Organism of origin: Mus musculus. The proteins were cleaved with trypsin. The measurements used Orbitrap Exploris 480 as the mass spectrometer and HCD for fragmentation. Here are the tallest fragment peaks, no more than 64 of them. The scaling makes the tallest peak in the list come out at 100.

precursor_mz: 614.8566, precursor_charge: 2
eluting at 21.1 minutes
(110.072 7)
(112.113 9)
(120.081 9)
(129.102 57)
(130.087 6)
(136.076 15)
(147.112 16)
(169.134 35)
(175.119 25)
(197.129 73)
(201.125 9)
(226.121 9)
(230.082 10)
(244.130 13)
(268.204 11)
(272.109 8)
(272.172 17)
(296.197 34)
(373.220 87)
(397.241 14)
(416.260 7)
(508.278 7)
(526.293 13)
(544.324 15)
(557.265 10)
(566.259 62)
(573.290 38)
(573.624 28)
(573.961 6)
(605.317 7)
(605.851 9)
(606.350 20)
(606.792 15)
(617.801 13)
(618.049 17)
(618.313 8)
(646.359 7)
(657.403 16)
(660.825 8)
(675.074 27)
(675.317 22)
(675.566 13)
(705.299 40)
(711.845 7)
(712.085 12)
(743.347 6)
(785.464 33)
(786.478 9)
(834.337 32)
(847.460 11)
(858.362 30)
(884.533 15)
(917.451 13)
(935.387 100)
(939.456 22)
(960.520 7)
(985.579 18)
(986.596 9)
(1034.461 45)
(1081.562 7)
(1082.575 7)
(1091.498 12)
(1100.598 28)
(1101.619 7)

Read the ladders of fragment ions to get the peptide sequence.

A precursor at m/z 614.8566 with charge 2+ means a neutral mass of 1227.699 Da.

y series from the C-terminal end, starting value H2O + H+ (19.018):
y1 175.119: +156.101 = R
y? 416.260: +241.141 = a gap that fits L/I + Q (order open)
y? 544.324: +128.064 = Q
y? 657.403: +113.079 = L/I
y? 785.464: +128.061 = Q
y? 884.533: +99.069 = V
y? 985.579: +101.046 = T
y? 1100.598: +115.019 = D
Subtract the last y ion from the whole peptide (MH+): 128.11 = K

From these steps alone: KDTVQLQ(241.141 Da)R. Each L may be isoleucine.

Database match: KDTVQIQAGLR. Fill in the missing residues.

The gap of 241.141 is AGL, calculated 241.143.
Calculated mass 1227.694 Da; observed 1227.699 Da.

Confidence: 0.99
Explained peaks:
785.464 → y7
1100.598 → y10
175.119 → y1
985.579 → y9
657.403 → y6
544.324 → y5
884.533 → y8
244.130 → b2
605.851 → precursor-H2O^2
226.121 → b2-H2O
416.260 → y4